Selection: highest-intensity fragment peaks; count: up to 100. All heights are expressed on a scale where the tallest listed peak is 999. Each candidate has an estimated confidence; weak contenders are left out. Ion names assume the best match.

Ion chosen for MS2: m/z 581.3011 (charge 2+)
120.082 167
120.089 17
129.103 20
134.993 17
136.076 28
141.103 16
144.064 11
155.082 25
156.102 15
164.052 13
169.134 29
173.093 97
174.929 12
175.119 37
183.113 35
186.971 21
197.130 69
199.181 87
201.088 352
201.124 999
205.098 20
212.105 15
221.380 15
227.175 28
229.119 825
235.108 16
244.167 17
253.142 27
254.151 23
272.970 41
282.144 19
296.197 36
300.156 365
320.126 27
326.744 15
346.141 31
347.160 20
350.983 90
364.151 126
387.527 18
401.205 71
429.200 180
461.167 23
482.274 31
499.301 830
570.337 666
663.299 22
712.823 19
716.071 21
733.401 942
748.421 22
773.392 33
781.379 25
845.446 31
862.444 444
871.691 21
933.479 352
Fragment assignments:
- y1 +R, 175.119
- y4 +PNL, 499.301
- y5 +A, 570.337
- y6 +Y, 733.401
- y7 +E, 862.444
- y8 +A, 933.479
- b2 +DL, 229.119
- b3 +A, 300.156
- b4 +E, 429.200
- b6 +YA, 663.299
- y4-NH3, 482.274
- b3-H2O, 282.144
- a2, 201.124
- a4, 401.205
- AE-CO internal, 173.093
- AE internal, 201.088
- PN internal, 212.105
- YA internal, 235.108
- AEY-H2O internal, 346.141
- AEY internal, 364.151
- imm(Y), 136.076
Top candidate: DLAEYAPNLR
Estimated confidence: near certain
Theoretical neutral mass: 1160.5826 Da | Precursor mass error: +4.4 ppm | Share of listed intensity explained: 85% | Bond coverage: 6 of 9 | Residues whose order the peaks leave open: D1-L2, P7-L9

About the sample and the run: Sample species: Homo sapiens. Fragmented by HCD.